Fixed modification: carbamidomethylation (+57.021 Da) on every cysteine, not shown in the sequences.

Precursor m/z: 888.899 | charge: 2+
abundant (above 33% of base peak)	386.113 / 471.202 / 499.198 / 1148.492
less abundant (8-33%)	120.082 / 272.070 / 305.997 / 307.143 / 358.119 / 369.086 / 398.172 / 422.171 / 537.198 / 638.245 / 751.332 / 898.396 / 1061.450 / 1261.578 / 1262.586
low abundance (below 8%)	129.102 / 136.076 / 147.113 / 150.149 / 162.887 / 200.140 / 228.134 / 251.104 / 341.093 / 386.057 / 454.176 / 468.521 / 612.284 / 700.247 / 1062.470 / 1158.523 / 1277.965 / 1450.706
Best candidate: CQNLLSYFITDDCK
Confidence: confident, 98%
PTMs: only the fixed ones
Chemical formula: C76H117N19O26S2
Explained intensity: 76%
Bonds covered: 9 of 13
Protein match: Iron-only hydrogenase,electron-transferring subunit HymB-like (CD630_34060, Q180Q4)
Position in protein: 568-581
Protein's organism: Clostridioides difficile
Observed mass: 1775.783 Da
Marked peaks: 147.113 [y(1)]; 307.143 [y(2)]; 422.171 [y(3)]; 537.198 [y(4)]; 638.245 [y(5)]; 751.332 [y(6)]; 898.396 [y(7)]; 1148.492 [y(9)]; 1261.578 [y(10)]; 129.102 [y(1)-H2O]; 272.070 [b(2)-NH3]; 386.113 [b(3)-NH3]; 499.198 [b(4)-NH3]; 612.284 [b(5)-NH3]; 200.140 [internal-NL-CO]; 228.134 [internal-NL]; 251.104 [internal-SY]; 398.172 [internal-SYF]; 120.082 [imm(F)]; 136.076 [imm(Y)]; 1262.586 [y(10) 13C]

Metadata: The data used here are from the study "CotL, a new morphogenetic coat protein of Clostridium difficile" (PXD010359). Species of origin: Clostridioides difficile 630. The sample: strain: 630; material: spores; extract: total spore proteins, urea 8 M. enzyme=trypsin. Fragmentation: HCD; instrument: Q Exactive HF.